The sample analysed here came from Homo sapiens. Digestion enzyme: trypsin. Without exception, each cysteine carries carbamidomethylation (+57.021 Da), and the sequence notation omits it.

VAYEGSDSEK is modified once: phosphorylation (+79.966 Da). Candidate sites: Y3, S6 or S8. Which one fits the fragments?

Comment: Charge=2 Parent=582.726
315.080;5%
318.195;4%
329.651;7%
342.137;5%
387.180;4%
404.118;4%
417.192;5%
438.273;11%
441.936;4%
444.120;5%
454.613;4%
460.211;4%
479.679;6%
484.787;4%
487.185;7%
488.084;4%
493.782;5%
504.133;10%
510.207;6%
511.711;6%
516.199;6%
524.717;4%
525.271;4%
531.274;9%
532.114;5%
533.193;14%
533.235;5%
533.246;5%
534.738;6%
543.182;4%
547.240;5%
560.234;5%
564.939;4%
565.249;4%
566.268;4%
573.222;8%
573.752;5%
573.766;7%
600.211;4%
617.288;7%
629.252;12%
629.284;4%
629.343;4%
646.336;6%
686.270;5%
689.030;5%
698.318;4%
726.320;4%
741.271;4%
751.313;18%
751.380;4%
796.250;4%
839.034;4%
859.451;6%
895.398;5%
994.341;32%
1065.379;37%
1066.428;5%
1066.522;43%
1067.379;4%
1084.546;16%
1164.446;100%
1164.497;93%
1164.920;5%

The peptide is VAY(ph)EGSDSEK, with the modification on Y3. Evidence: b4 at 543.182, y5 at 565.249 and y7 at 751.313. Fits Y3. Does not fit S6. The fragment evidence, b4 at 543.182, y5 at 565.249 and y7 at 751.313, agrees with Y3 but not with S8.

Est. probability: 0.99
Annotation: {"533.193": "y9 2+", "543.182": "b4", "547.240": "y5-H2O", "565.249": "y5", "600.211": "b5", "751.313": "y7", "994.341": "y8", "1065.379": "y9", "1164.446": "prec"}